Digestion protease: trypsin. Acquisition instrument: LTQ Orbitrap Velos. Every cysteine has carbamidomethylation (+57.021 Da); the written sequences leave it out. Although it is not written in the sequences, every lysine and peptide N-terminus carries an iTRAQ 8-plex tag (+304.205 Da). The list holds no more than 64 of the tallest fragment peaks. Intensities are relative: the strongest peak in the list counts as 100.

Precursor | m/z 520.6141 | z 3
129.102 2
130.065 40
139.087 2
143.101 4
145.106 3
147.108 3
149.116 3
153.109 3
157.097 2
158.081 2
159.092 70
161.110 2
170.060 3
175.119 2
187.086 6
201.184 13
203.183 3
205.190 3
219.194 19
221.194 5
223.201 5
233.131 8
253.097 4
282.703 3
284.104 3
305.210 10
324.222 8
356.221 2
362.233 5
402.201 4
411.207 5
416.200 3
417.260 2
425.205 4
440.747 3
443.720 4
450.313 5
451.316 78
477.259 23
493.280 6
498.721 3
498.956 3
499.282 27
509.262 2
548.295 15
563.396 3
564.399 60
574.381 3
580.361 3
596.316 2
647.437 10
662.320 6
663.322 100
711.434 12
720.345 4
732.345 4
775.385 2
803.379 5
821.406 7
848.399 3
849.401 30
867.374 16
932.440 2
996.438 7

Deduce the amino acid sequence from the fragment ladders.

For the precursor at m/z 520.6141 in charge state 3+, the neutral mass is 1558.820 Da.

y ladder, starting at 19.018 for water plus a proton, read from the C-terminus:
y1 451.316: +432.298 = K(+304.21)
y2 564.399: +113.083 = L/I
y3 711.434: +147.035 = M(+15.99)
Subtracting the last y ion from MH+: 848.39 = a stretch that the mass alone does not identify

The b ladder begins at 1.007 (a proton) and is read from the N-terminus:
b1 362.233: +361.226 = G with the terminal +304.21
b2 477.259: +115.026 = D
b3 548.295: +71.036 = A
b4 663.322: +115.027 = D
b5 849.401: +186.079 = W
b6 996.438: +147.037 = M(+15.99)
Subtract the last b ion from the whole peptide (MH+, less water): 545.38 = tentatively K(+304.21) + L/I, order unknown

Answer: the peptide is GDADWM[Oxidation]LK, with calculated mass 1558.827 Da. Note that the steps do not separate L from I.

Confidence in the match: near certain, 99%
Fragment matches:
- b4, 663.322
- y1, 451.316
- immonium W, 159.092
- y2, 564.399
- b5, 849.401
- precursor-CH4SO 3+, 499.282
- b2, 477.259
- b3, 548.295
- y3, 711.434
- y3-CH4SO, 647.437
- tag ion, 305.210
- y3-CH4SO 2+, 324.222
- a5, 821.406
- b6, 996.438
- b1, 362.233
- y2 2+, 282.703
- y4-NH3 2+, 440.747
- b6-CH4SO, 932.440
- y3 2+, 356.221